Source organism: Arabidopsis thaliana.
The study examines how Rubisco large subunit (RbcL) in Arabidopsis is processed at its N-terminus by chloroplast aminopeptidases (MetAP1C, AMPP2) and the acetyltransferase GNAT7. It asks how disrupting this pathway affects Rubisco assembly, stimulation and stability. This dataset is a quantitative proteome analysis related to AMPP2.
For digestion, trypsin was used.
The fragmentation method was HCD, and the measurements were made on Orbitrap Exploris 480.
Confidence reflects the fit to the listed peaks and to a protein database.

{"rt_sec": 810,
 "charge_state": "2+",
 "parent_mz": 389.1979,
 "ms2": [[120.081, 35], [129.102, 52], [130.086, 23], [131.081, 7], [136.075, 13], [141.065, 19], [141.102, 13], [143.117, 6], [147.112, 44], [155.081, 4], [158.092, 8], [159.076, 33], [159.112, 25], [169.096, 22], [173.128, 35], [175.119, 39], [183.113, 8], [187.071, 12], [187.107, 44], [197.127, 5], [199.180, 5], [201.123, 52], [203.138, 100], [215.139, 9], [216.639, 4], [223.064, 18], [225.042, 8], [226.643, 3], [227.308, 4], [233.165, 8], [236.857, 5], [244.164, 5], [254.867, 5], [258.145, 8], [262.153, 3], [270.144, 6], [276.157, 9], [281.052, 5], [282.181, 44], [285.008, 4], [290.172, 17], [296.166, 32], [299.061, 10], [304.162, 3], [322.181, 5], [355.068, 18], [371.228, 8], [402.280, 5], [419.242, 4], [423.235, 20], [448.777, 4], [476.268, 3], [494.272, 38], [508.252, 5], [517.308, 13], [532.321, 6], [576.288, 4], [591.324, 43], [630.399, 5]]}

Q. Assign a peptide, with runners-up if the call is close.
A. GEPATFR, very likely

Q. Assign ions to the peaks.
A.
imm. F 120.081
y1-NH3 158.092
a2 159.076
y1 175.119
b2 187.071
int. PAT 270.144
y5^2+ 296.166
y3 423.235
y4 494.272
y5 591.324

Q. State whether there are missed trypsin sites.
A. There are none.

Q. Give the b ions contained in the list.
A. b2.

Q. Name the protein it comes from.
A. MD-2-related lipid recognition domain-containing protein / ML domain-containing protein (At3g11780, F4J7G5), residues 53 to 59; it is shared, with other genes numbering 2.

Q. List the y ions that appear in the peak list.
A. y1, y3, y4 and y5.